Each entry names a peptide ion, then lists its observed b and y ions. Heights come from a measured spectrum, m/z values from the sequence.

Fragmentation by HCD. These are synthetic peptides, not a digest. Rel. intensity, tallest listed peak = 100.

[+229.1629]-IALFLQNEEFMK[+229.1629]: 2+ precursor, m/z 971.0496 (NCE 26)
mass=343.254, height=100 b1;
mass=376.276, height=100 y1;
mass=414.291, height=100 b2;
mass=527.375, height=100 b3;
mass=654.385, height=33 y3;
mass=674.444, height=67 b4;
mass=783.427, height=33 y4;
mass=787.528, height=67 b5;
mass=915.586, height=33 b6;
mass=1026.513, height=67 y6;
mass=1154.571, height=67 y7;
mass=1267.655, height=33 y8;
mass=1287.715, height=33 b9;
mass=1414.724, height=67 y9;
mass=1527.808, height=33 y10;
mass=1598.845, height=67 y11

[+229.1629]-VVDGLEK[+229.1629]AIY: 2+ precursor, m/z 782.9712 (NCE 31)
mass=329.239, height=39 b1;
mass=428.307, height=17 b2;
mass=543.334, height=72 b3;
mass=600.374, height=38 b7 2+;
mass=635.892, height=83 b8 2+;
mass=692.434, height=100 b9 2+;
mass=713.440, height=8 b5;
mass=723.460, height=14 y4;
mass=842.482, height=11 b6;
mass=852.503, height=6 y5;
mass=965.587, height=2 y6;
mass=1022.608, height=40 y7;
mass=1137.635, height=13 y8;
mass=1236.704, height=22 y9

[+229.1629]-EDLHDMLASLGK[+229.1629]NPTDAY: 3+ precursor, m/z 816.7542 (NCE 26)
mass=182.081, height=7 y1;
mass=362.695, height=8 b4 2+;
mass=368.145, height=4 y3;
mass=420.208, height=77 b5 2+;
mass=474.240, height=14 b2;
mass=485.729, height=80 b6 2+;
mass=542.271, height=99 b7 2+;
mass=547.788, height=4 y8 2+;
mass=566.246, height=47 y5;
mass=577.789, height=100 b8 2+;
mass=587.324, height=7 b3;
mass=604.330, height=9 y9 2+;
mass=621.305, height=52 b9 2+;
mass=647.846, height=6 y10 2+;
mass=677.847, height=16 b10 2+;
mass=680.289, height=24 y6;
mass=706.358, height=20 b11 2+;
mass=724.383, height=6 b4;
mass=839.410, height=8 b5;
mass=884.987, height=65 b12 2+;
mass=942.008, height=84 b13 2+;
mass=1037.547, height=8 y7;
mass=1094.568, height=56 y8;
mass=1154.571, height=7 b8;
mass=1207.652, height=13 y9;
mass=1294.684, height=16 y10;
mass=1365.721, height=8 y11

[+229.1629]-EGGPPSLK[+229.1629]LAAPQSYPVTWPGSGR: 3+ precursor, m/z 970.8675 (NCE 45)
mass=175.119, height=21 y1;
mass=232.140, height=4 y2;
mass=319.172, height=3 y3;
mass=359.213, height=33 b1;
mass=376.194, height=4 y4;
mass=416.234, height=25 b2;
mass=473.247, height=100 y5;
mass=570.308, height=17 b4;
mass=612.871, height=58 b8 2+;
mass=659.326, height=17 y6;
mass=669.413, height=36 b9 2+;
mass=704.932, height=39 b10 2+;
mass=716.354, height=2 y13 2+;
mass=740.450, height=22 b11 2+;
mass=754.393, height=30 b6;
mass=760.374, height=16 y7;
mass=853.006, height=8 b13 2+;
mass=859.442, height=5 y8;
mass=867.477, height=19 b7;
mass=896.522, height=3 b14 2+;
mass=956.495, height=38 y9;
mass=1119.558, height=9 y10;
mass=1206.590, height=11 y11;
mass=1224.735, height=9 b8;
mass=1334.649, height=2 y12;
mass=1337.819, height=3 b9;
mass=1408.856, height=4 b10;
mass=1431.702, height=26 y13;
mass=1502.739, height=7 y14;
mass=1573.776, height=5 y15